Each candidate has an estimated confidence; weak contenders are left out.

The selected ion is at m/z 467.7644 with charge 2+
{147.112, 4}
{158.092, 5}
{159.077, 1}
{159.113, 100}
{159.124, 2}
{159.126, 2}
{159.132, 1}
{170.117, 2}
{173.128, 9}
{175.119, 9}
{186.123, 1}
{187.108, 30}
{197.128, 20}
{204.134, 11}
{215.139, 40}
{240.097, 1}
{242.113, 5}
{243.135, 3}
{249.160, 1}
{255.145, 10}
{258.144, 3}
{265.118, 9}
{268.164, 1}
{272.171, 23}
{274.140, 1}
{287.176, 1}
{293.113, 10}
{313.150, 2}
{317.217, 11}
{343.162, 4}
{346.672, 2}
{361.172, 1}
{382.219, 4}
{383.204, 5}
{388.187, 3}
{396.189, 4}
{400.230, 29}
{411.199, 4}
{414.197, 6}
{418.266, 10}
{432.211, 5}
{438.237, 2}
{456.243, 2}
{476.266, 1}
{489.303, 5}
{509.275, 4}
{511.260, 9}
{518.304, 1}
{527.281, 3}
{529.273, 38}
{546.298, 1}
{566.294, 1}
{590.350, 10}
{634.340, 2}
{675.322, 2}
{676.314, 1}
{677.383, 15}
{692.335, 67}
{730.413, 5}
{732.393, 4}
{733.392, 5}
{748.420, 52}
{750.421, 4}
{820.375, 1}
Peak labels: [(147.112, "y1"), (204.134, "y2"), (317.217, "y3"), (418.266, "y4"), (489.303, "y5"), (590.350, "y6"), (677.383, "y7"), (748.420, "y8"), (187.108, "b2"), (258.144, "b3"), (186.123, "y2-H2O"), (730.413, "y8-H2O"), (159.113, "a2"), (159.077, "internal-AS"), (197.128, "internal-TL-H2O"), (215.139, "internal-TL"), (274.140, "internal-TAT"), (361.172, "internal-STAT")]
Likeliest peptide: SVASTATLGK
Confidence: 0.99
Modifications: none; Chemical formula: C39H71N11O15; Precursor error: +1.2 ppm; Share of listed intensity explained: 51%; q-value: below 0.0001; Organism: Bdellovibrio bacteriovorus; Precursor neutral mass: 933.514 Da

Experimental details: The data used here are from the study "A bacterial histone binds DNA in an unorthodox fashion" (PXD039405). Conditions of this sample: organism: Bdellovibrio bacteriovorus; material: cells; extract: whole cell extract; method: Q Exactive, HCD, 120 min gradient. Proteins were digested with trypsin. Note that fragmentation was by HCD.